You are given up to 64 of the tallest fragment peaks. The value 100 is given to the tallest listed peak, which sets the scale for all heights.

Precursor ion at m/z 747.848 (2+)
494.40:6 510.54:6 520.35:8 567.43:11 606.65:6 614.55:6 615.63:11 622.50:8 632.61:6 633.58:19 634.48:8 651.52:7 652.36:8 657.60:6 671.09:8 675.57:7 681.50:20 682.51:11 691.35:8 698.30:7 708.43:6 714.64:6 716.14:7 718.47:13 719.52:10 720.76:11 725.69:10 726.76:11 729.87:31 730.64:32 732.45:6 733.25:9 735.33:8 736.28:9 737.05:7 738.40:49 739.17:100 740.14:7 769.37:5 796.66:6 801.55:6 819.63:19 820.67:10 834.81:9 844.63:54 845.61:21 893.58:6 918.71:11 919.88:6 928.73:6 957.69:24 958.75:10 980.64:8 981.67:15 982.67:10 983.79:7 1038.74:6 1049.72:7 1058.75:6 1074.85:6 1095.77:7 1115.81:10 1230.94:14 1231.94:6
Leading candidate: YTDGTIYNGFTSR
How sure: 0.99
Chemical formula: C66H95N17O23
Explained intensity: 40%
Bond coverage: 7 of 12
Observed mass: 1493.681 Da
Residues whose order the peaks leave open: Y1-D3, F10-R13
Matched peaks:
  510.54 y(4)
  520.35 b(5)-H2O
  567.43 y(5)
  633.58 b(6)-H2O
  634.48 b(6)-H2O 13C
  651.52 b(6)
  681.50 y(6)
  682.51 y(6) 13C
  739.17 precursor-H2O^2
  796.66 b(7)-H2O
  844.63 y(7)
  845.61 y(7) 13C
  928.73 b(8)
  957.69 y(8)
  958.75 y(8) 13C
  1058.75 y(9)
  1115.81 y(10)

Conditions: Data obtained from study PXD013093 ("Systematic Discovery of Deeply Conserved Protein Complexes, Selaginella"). organism=Selaginella moellendorffii. Recorded for this sample: run type: fraction series; material: green tissue; extract: native protein extract, size exclusion chromatography; fraction: SEC fraction 20. Proteins were digested with trypsin. For these measurements the instrument was Orbitrap Fusion Lumos. Fragment tolerance: 0.5 m/z.